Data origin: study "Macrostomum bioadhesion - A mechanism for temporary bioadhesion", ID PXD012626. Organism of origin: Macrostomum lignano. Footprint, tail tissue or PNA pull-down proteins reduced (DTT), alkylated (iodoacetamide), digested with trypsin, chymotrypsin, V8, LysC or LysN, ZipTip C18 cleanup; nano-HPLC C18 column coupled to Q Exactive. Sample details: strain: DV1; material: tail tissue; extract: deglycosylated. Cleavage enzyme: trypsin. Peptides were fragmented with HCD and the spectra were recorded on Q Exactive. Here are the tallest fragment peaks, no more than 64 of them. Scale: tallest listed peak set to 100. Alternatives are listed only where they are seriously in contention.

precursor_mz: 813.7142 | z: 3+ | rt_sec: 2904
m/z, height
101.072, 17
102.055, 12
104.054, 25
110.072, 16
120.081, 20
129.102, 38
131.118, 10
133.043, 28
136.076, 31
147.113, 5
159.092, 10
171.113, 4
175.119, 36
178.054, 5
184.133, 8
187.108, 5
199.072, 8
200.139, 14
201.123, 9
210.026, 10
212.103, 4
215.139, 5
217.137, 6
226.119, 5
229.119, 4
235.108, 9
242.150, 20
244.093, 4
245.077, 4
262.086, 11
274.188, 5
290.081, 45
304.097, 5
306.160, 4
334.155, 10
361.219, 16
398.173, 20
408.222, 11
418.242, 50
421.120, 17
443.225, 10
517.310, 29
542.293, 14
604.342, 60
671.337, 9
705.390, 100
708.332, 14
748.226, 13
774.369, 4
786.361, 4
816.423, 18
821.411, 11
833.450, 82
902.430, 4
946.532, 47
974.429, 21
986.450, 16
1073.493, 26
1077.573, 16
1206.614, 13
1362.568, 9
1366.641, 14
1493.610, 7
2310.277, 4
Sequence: AKQDVEDMGVC[Carbamidomethyl]EMLQTSVGSVR (prob. 0.99)
PTMs: carbamidomethylation on C11; Theoretical neutral mass: 2438.1240 Da; Precursor mass error: -1.3 ppm; Explained intensity: 74%; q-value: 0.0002; Observed mass: 2438.121 Da
Interpreted peaks: Q immonium 101.072, E immonium 102.055, M immonium 104.054, C(cam) immonium 133.043, y1 175.119, internal SV 187.108, b2 200.139, internal VE-CO 201.123, internal VE 229.119, internal LQ 242.150, internal QD 244.093, internal ED 245.077, internal C[Carbamidomethyl]E-CO 262.086, y2 274.188, internal C[Carbamidomethyl]E 290.081, internal DMG 304.097, y3 361.219, y8-H2O^2+ 408.222, y4 418.242, internal C[Carbamidomethyl]EM 421.120, b4 443.225, y5 517.310, b5 542.293, y6 604.342, b6 671.337, y7 705.390, b7 786.361, y8-NH3 816.423, y8 833.450, y9 946.532, b9 974.429, b10 1073.493, y10 1077.573, y11 1206.614, b12 1362.568, y12 1366.641, b13 1493.610